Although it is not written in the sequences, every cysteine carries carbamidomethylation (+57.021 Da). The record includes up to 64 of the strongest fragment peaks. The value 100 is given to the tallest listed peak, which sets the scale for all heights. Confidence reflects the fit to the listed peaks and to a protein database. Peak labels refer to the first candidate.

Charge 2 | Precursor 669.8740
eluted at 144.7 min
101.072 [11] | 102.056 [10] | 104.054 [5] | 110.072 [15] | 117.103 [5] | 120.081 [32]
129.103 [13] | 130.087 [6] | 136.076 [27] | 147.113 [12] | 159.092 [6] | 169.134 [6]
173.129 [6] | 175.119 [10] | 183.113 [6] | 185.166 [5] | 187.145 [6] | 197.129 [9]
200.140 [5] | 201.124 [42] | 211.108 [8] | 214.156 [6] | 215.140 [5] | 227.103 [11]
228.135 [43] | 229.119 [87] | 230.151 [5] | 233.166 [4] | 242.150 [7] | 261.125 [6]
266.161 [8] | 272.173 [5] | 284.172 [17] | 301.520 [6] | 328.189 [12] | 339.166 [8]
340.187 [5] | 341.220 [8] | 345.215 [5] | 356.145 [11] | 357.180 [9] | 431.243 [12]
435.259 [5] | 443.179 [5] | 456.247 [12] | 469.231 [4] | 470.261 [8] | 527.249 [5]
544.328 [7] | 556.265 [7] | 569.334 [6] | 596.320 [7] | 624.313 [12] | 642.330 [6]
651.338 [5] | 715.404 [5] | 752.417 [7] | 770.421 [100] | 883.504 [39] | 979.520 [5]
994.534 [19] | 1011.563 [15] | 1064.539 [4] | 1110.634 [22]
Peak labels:
- 101.072: Imm-Q
- 102.056: Imm-E
- 110.072: Imm-H
- 120.081: Imm-F
- 129.103: y1-H2O
- 130.087: y1-NH3
- 147.113: y1
- 200.140: internal VQ-CO
- 201.124: a2
- 211.108: b2-H2O
- 214.156: internal QL-CO
- 227.103: internal PE
- 228.135: internal VQ
- 229.119: b2
- 242.150: internal QL
- 266.161: y2-H2O
- 284.172: y2
- 328.189: b3
- 339.166: internal EVQ-H2O
- 340.187: internal LPE
- 341.220: internal VQL
- 357.180: internal EVQ
- 431.243: y3
- 456.247: b4
- 470.261: internal EVQL
- 544.328: y4
- 569.334: b5
- 624.313: internal PELFH
- 752.417: y6-H2O
- 770.421: y6
- 883.504: y7
- 994.534: y8-NH3
- 1011.563: y8
- 1110.634: y9
Best match: VEVQLPELFHK, 0.99
Modifications: none; Molecular formula: C63H99N15O17; Calculated mass: 1337.7343 Da; Error: -0.7 ppm; Bond coverage: 8 of 10; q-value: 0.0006; Residues the ladder does not order: V1-E2, P6-E7

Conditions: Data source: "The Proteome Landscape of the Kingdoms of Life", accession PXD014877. Protease used: trypsin. The peptide ions were fragmented by HCD; the mass spectrometer was Q Exactive.